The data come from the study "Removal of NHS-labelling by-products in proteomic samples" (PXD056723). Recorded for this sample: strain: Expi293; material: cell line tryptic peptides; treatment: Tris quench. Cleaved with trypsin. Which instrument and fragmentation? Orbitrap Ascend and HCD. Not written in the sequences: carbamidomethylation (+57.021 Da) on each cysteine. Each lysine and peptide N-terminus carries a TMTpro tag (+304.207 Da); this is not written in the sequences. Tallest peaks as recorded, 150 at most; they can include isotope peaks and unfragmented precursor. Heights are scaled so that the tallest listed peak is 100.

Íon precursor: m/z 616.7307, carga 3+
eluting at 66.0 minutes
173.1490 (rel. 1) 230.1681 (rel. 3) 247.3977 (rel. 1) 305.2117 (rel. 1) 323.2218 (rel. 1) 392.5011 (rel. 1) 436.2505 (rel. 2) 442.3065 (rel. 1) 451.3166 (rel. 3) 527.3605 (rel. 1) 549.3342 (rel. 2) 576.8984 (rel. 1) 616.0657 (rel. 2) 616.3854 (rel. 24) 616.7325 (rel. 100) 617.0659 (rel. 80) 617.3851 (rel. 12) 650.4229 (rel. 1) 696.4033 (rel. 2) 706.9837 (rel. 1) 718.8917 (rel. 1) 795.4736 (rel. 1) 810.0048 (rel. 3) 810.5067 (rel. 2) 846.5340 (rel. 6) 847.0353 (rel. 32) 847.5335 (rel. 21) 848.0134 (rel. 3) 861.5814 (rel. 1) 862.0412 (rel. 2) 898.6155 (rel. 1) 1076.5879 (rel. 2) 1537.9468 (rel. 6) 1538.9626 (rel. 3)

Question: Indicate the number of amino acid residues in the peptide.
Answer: 8 residues.

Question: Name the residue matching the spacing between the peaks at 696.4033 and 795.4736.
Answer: The gap comes to 99.0703. The residue that fits is valine (V), residue mass 99.0684.

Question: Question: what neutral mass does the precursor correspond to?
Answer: It is 1847.170 Da, since (m/z − 1.00728) × 3 gives that value.

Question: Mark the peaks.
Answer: 451.32 [y1 +K], 442.31 [y2^2 +K], 527.36 [y4^2 +GI], 576.90 [y5^2 +V], 650.42 [y6^2 +F], 706.98 [y7^2 +I], 436.25 [b1 +M], 549.33 [b2 +I], 696.40 [b3 +F], 795.47 [b4 +V], 616.73 [precursor^3], 305.21 [tag ion], 617.07 [precursor^3 iso1]

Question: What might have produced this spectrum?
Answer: MIFVGIKK
Match confidence: 0.99

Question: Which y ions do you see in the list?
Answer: y1, y2, y4, y5, y6 and y7.

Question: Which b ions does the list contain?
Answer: b1, b2, b3 and b4.

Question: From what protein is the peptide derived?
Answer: Cytochrome c (CYCS, P99999, Homo sapiens), residues 81 to 88.